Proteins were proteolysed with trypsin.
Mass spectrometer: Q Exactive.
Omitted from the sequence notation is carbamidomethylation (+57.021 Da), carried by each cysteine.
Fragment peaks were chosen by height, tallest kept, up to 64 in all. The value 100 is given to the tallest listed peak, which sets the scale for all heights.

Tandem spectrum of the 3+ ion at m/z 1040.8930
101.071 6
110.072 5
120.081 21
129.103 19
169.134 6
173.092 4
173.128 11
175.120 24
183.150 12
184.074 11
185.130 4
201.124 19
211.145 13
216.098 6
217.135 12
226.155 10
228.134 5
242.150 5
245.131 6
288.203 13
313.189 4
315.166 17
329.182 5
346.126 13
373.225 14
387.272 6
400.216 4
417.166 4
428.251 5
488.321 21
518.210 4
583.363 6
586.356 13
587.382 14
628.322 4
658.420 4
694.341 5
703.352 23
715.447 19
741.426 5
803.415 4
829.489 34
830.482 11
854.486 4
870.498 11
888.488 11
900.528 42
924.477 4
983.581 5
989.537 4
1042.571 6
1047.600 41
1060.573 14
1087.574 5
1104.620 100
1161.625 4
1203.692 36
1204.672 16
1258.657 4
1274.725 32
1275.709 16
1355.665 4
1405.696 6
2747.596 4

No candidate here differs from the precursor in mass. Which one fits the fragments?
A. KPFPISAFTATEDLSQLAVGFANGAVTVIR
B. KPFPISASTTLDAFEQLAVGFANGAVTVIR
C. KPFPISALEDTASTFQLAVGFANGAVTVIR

Final answer: A, KPFPISAFTATEDLSQLAVGFANGAVTVIR. Totals of matched b and y ions: 24 for A, 20 for B and 18 for C.

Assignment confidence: high, 99%
Matched peaks: imm. Q 101.071; imm. F 120.081; internal TA 173.092; internal IS-28 173.128; y1 175.120; internal PI-28 183.150; internal LA 185.130; internal IS 201.124; internal PI 211.145; internal SQ 216.098; internal PF-28 217.135; b2 226.155; internal AVG 228.134; internal QL 242.150; internal PF 245.131; y2 288.203; internal QLA 313.189; internal LSQ 329.182; internal TED 346.126; b3 373.225; y3 387.272; internal SQLA 400.216; y4 488.321; b5 583.363; y5 587.382; y6 658.420; b13-18^2 694.341; b13^2 703.352; y7 715.447; b7 741.426; b15^2 803.415; y8 829.489; b8-18 870.498; b8 888.488; y9 900.528; b9 989.537; b10-18 1042.571; y10 1047.600; b10 1060.573; y11-17 1087.574; y11 1104.620; b11 1161.625; y12 1203.692; b25-18^2 1258.657; y13 1274.725; b13 1405.696